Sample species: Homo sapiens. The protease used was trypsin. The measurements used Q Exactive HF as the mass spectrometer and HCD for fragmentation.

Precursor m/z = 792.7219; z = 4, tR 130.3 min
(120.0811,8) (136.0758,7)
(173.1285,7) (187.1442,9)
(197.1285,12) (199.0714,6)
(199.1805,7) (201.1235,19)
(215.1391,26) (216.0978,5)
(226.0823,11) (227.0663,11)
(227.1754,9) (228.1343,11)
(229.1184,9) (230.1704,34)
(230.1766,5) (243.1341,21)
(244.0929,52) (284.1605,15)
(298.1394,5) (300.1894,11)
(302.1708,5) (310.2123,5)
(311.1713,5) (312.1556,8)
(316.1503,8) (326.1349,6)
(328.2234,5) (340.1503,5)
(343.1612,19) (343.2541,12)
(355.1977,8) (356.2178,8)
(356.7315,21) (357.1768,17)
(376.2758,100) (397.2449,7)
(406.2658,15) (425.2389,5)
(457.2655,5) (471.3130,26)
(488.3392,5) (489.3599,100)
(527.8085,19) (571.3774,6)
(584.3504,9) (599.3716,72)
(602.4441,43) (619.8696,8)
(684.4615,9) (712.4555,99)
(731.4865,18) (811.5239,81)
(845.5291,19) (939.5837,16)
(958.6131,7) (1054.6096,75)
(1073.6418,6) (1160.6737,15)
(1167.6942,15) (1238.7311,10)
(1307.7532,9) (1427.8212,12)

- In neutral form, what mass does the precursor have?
  Evaluating 4 × (m/z − 1.00728) gives 3166.858 Da.

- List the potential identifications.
  [+229.1629]-IQQLVQDIASLTLLEISDLNELLK[+229.1629]
Reliability: high

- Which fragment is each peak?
  376.28  y1
489.36  y2
602.44  y3
731.49  y4
845.53  y5
958.61  y6
1073.64  y7
1160.67  y8
343.25  b1
471.31  b2
599.37  b3
712.46  b4
811.52  b5
939.58  b6
1054.61  b7
1167.69  b8
1238.73  b9
1307.75  b10-H2O
571.38  a3
684.46  a4
173.13  int SL-CO
187.14  int LT-CO
197.13  int LT-H2O
199.18  int LL-CO
201.12  int SL
215.14  int LT
216.10  int QD-CO
227.18  int LL
228.13  int VQ
229.12  int DI
243.13  int LE
244.09  int QD
284.16  int SLT-H2O
298.14  int ISD-H2O
302.17  int SLT
310.21  int LTL-H2O
316.15  int ISD
328.22  int LTL
343.16  int VQD
356.22  int LLE
357.18  int QDI
457.27  int TLLE
230.17  cleaved tag

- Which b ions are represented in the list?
  b1, b2, b3, b4, b5, b6, b7, b8 and b9.

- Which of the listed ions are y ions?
  y1, y2, y3, y4, y5, y6, y7 and y8.

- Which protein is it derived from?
  Large ribosomal subunit protein bL12m (MRPL12, P52815), residues 64 to 87.

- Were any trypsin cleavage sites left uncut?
  Zero.